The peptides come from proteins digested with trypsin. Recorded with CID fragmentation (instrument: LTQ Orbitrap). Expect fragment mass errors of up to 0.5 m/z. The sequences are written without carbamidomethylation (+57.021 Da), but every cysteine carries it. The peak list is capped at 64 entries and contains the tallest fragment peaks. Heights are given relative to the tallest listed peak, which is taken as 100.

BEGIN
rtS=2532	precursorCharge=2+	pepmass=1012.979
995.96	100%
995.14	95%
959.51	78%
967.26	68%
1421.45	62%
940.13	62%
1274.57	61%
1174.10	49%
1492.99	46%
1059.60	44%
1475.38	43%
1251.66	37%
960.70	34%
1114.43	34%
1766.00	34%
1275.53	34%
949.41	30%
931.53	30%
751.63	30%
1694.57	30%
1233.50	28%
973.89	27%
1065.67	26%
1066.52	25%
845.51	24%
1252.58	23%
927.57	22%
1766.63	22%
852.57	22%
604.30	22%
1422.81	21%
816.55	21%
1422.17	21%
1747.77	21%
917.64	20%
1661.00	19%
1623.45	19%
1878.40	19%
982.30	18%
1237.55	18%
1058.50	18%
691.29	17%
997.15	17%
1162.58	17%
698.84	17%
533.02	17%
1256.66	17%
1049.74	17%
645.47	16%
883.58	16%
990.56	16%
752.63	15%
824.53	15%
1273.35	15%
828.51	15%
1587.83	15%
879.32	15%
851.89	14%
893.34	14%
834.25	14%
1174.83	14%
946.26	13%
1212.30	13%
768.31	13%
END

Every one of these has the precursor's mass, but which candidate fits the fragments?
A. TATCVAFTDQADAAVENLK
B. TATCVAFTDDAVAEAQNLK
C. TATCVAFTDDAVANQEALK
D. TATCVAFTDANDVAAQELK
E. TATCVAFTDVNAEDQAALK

The answer is E. Matched fragment ions of the b and y series: 11 for A, 12 for B, 13 for C, 11 for D and 18 for E.

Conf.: 99%
Fragment assignments: {"y6": 645.47, "y8": 845.51, "y9": 959.51, "y10": 1058.50, "y12": 1274.57, "y13": 1421.45, "y14": 1492.99, "b5": 533.02, "b6": 604.30, "b8": 852.57, "b9": 967.26, "b12": 1251.66, "b16": 1694.57, "b17": 1766.00, "y8-NH3": 828.51, "y12-H2O": 1256.66, "b8-H2O": 834.25, "b9-H2O": 949.41, "b11-H2O": 1162.58, "b12-H2O": 1233.50, "b17-H2O": 1747.77, "a8": 824.53, "y9 iso1": 960.70, "b12 iso1": 1252.58, "y12 iso1": 1275.53}